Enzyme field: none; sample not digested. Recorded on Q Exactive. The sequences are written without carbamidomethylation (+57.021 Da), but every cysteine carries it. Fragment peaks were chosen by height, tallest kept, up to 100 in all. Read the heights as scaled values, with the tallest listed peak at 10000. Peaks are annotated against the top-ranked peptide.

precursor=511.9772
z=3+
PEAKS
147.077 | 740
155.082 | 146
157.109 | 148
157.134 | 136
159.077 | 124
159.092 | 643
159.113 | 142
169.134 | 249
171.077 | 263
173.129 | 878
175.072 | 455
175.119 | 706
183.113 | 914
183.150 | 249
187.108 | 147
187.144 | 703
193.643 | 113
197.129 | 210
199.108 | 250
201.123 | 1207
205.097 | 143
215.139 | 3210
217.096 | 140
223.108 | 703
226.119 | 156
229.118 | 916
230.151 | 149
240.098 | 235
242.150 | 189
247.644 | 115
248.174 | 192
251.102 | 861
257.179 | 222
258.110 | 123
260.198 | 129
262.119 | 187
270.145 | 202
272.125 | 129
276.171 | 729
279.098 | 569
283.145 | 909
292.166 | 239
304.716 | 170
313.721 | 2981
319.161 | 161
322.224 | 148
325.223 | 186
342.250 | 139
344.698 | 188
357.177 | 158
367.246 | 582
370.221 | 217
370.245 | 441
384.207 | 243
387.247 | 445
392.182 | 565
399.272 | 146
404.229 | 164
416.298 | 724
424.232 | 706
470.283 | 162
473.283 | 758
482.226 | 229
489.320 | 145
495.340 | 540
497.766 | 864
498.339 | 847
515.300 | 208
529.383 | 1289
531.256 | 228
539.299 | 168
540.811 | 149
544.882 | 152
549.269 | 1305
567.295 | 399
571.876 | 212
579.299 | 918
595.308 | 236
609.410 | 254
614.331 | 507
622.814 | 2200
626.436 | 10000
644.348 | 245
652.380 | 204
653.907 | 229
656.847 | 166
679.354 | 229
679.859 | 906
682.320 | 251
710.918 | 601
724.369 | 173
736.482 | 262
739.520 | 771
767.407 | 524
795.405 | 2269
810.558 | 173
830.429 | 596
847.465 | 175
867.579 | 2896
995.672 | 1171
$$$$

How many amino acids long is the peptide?
13 amino acid residues.

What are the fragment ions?
260.198 y2 +KL, 416.298 y3 +R, 529.383 y4 +I, 626.436 y5 +P, 313.721 y5++, 739.520 y6 +I, 810.558 y7 +A, 867.579 y8 +G, 995.672 y9 +K, 498.339 y9++, 571.876 y10++ +F, 710.918 y12++ +DY, 229.118 b2 +LD, 392.182 b3 +Y, 724.369 b6 +FKG, 795.405 b7 +A, 399.272 y3-NH3, 609.410 y5-NH3, 201.123 a2, 767.407 a7, 242.150 internal-GAI, 248.174 internal-FK-CO, 251.102 internal-DY-CO, 276.171 internal-FK, 279.098 internal-DY, 367.246 internal-PIR, 370.245 internal-KGAI, 404.229 internal-FKGA, 495.340 internal-PIRK

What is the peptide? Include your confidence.
LDYFKGAIPIRKL
Confidence: almost certain
Other contenders: none

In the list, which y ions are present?
y2, y3, y4, y5, y6, y7, y8, y9, y10 and y12.

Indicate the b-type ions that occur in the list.
b2, b3, b6 and b7.

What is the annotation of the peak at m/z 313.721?
m/z: 313.721 | Ion: y5++ | Description: the last 5 residues (PIRKL), charge 2+

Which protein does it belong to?
C-C motif chemokine 17 (Ccl17, Q9WUZ6, Mus musculus), residues 35 to 47.